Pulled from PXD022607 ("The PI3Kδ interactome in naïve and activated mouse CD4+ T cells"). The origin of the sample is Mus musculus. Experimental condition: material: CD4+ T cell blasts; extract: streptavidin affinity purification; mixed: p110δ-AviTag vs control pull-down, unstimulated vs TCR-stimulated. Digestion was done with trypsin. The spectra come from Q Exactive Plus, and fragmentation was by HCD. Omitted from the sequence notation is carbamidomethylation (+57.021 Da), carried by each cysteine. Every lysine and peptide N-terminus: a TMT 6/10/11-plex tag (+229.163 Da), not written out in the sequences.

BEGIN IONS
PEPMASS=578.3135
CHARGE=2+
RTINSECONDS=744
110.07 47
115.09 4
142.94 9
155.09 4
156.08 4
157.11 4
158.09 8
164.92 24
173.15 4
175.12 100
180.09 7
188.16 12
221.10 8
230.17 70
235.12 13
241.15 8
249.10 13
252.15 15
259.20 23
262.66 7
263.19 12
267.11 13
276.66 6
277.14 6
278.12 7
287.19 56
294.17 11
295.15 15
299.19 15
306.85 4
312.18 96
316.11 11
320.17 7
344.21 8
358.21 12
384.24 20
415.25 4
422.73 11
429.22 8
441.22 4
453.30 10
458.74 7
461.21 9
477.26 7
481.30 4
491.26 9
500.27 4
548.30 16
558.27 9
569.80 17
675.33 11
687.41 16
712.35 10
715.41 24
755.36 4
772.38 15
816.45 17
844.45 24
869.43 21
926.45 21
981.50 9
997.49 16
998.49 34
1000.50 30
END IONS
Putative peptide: GPPPHEHR
Match confidence: high, 99%
Monoisotopic mass: 1154.6148 Da; Mass error: -2.0 ppm; Matched intensity: 69%; Backbone bonds with an ion: 6 of 7; Species: Mus musculus; Neutral mass: 1154.612 Da; Residues the ladder does not order: P4-H5
Labelled peaks: 175.12 (y1); 312.18 (y2); 441.22 (y3); 675.33 (y5); 772.38 (y6); 869.43 (y7); 287.19 (b1); 384.24 (b2); 481.30 (b3); 715.41 (b5); 358.21 (b5 2+); 844.45 (b6); 422.73 (b6 2+); 981.50 (b7); 491.26 (b7 2+); 157.11 (y1-H2O); 158.09 (y1-NH3); 294.17 (y2-H2O); 295.15 (y2-NH3); 755.36 (y6-NH3); 259.20 (a1); 453.30 (a3); 687.41 (a5); 816.45 (a6); 569.80 (prec-NH3 2+); 235.12 (int(PH)); 249.10 (int(HE-H2O)); 267.11 (int(HE)); 429.22 (int(PPPH)); 461.21 (int(PPHE)); 558.27 (int(PPPHE)); 110.07 (immonium H); 230.17 (tag ion)